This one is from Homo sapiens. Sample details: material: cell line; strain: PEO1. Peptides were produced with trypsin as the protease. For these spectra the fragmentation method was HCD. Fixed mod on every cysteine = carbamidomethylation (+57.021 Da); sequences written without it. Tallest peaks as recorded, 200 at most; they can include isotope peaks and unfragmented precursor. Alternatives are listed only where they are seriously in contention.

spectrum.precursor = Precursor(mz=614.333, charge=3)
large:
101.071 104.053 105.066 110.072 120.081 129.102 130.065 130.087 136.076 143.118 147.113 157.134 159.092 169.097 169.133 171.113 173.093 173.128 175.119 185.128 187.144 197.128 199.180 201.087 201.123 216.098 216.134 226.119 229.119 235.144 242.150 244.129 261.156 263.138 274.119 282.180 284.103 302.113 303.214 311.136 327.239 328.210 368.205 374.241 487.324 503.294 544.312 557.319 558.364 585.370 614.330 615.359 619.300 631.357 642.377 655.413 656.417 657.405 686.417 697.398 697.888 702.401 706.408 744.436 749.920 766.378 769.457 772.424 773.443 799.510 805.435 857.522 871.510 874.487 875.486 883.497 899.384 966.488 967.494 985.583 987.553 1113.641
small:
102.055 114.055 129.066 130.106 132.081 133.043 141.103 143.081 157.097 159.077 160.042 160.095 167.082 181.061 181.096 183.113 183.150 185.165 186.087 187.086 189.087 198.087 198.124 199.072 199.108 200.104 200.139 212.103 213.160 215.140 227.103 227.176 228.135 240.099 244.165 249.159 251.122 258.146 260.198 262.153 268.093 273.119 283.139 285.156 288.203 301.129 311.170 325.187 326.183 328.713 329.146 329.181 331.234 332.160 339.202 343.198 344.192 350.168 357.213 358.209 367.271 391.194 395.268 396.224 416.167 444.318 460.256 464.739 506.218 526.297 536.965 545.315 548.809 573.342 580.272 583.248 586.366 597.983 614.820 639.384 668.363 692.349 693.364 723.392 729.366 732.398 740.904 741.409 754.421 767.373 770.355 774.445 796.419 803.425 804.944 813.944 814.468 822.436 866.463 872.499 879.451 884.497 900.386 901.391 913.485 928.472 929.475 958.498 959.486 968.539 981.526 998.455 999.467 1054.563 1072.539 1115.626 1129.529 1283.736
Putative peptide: SKQSLIDWNNPAIINK (very high)
Mods: none | Monoisotopic mass: 1839.9843 Da | Intensity explained: 27% | Bonds covered: 12 of 15 | Source protein: Proteasome adapter and scaffold protein ECM29 (ECPAS, Q5VYK3) | Residues whose order the peaks leave open: S1-K2, S4-L5, I6-D7
Marked peaks: 101.071 immonium Q | 129.102 y(1)-H2O | 130.087 y(1)-NH3 | 130.106 y(1)-H2O isotope | 147.113 y(1) | 159.092 immonium W | 160.095 immonium W isotope | 198.124 b(2)-H2O | 199.108 b(2)-NH3 | 216.134 b(2) | 244.129 y(2)-NH3 | 244.165 y(4) 2+ | 261.156 y(2) | 282.180 internal-PAI | 283.139 internal-NPA | 311.170 internal-QSL-H2O | 326.183 b(3)-H2O | 328.210 y(6) 2+ | 328.713 y(6) 2+ isotope | 329.181 internal-QSL | 344.192 b(3) | 357.213 y(3)-NH3 | 374.241 y(3) | 395.268 internal-PAII | 396.224 internal-NPAI | 487.324 y(4) | 526.297 b(5)-H2O | 544.312 b(5) | 545.315 b(5) isotope | 558.364 y(5) | 639.384 b(6)-H2O | 655.413 y(6) | 656.417 y(6) isotope | 740.904 y(13)-NH3 2+ | 741.409 y(13)-NH3 2+ isotope | 754.421 b(7)-H2O | 769.457 y(7) | 772.424 b(7) | 866.463 y(8)-NH3 | 883.497 y(8) | 884.497 y(8) isotope | 958.498 b(8) | 1072.539 b(9)